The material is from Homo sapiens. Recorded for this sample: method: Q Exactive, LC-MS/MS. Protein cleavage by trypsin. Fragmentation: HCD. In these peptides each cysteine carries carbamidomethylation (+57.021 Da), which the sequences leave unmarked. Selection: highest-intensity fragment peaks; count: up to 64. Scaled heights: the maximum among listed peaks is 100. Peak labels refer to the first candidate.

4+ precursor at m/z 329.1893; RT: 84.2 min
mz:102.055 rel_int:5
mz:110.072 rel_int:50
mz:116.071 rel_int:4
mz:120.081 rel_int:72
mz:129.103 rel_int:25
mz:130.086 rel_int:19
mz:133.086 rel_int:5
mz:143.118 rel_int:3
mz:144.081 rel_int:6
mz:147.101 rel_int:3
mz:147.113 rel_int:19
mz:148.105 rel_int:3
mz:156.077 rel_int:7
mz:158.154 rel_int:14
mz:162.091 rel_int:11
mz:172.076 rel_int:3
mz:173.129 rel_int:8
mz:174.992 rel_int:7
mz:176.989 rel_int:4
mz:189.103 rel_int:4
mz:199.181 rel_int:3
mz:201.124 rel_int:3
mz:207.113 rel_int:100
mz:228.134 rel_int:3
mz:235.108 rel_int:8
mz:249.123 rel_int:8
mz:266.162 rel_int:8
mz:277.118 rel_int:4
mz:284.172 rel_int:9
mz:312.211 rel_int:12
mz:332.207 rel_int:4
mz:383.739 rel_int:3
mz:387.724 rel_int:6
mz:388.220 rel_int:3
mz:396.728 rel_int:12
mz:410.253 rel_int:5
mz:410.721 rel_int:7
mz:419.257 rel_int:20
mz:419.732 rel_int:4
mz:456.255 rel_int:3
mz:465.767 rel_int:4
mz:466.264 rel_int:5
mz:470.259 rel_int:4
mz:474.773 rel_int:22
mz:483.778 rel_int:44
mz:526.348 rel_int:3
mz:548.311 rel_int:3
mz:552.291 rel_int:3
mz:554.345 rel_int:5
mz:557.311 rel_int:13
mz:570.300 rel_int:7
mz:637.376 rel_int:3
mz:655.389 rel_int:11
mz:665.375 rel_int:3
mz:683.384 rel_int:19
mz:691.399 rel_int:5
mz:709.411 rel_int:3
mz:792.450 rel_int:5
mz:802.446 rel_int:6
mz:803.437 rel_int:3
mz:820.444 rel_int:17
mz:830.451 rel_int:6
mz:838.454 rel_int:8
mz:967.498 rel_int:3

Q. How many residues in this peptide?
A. 11 residues.

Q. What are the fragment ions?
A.
- 147.113: y1
- 284.172: y2
- 383.739: y6++
- 419.257: y7++
- 483.778: y8++
- 557.311: y9++
- 201.124: b2
- 803.437: b7
- 129.103: y1-H2O
- 130.086: y1-NH3
- 266.162: y2-H2O
- 474.773: y8-H2O++
- 548.311: y9-H2O++
- 173.129: a2
- 207.113: internal SF-CO
- 228.134: internal NI
- 235.108: internal SF
- 249.123: internal FE-CO
- 277.118: internal FE
- 456.255: internal EAVR
- 102.055: E immonium
- 110.072: H immonium
- 120.081: F immonium

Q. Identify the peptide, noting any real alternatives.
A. LSFEAVRNIHK
Confidence: 99%
Competing matches: -

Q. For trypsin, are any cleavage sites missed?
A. 1 in total, after R7.

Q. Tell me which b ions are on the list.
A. b2 and b7.